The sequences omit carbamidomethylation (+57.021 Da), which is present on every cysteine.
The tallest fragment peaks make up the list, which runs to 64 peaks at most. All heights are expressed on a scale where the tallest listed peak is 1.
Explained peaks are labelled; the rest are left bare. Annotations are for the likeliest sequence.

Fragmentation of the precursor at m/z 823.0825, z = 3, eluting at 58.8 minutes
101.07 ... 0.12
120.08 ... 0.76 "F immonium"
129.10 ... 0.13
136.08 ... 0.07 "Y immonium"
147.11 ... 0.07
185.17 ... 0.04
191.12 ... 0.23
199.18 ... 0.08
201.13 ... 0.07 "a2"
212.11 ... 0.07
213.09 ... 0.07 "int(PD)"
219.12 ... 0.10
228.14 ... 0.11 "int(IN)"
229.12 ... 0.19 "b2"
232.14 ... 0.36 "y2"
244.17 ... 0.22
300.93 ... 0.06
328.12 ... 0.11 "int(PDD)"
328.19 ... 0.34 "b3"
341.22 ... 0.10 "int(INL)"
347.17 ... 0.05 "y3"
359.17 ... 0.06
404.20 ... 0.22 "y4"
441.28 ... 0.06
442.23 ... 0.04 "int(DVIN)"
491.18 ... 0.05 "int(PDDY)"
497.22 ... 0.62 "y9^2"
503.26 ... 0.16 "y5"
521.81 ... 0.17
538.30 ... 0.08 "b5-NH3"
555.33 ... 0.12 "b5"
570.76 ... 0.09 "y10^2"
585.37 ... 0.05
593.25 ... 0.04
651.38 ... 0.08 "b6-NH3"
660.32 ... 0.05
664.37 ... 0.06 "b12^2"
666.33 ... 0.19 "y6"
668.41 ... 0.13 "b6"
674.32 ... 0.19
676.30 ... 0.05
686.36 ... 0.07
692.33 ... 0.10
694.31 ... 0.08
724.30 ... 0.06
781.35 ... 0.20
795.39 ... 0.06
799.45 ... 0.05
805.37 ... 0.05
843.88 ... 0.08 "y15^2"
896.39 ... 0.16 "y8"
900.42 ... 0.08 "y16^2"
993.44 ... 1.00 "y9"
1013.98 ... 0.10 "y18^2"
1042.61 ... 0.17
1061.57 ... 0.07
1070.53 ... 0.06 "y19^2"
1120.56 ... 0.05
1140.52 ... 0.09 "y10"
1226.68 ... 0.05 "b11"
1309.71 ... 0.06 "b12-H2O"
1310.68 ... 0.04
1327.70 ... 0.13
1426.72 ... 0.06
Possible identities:
1. LDVINLISKDDTFPDDYVGDGR 0.99
Modifications: none; Elemental formula: C108H167N27O39; Matched intensity: 66%; Precursor neutral mass: 2466.226 Da; Order not fixed by the main ion series: L1-D2, S8-D11, G21-R22

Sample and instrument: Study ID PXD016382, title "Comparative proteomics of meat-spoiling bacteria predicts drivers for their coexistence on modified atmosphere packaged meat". Conditions of this sample: material: bacterial cells; medium: meat simulation medium; time: exponential growth phase. Proteolysis: trypsin. These are HCD spectra acquired on Q Exactive HF-X.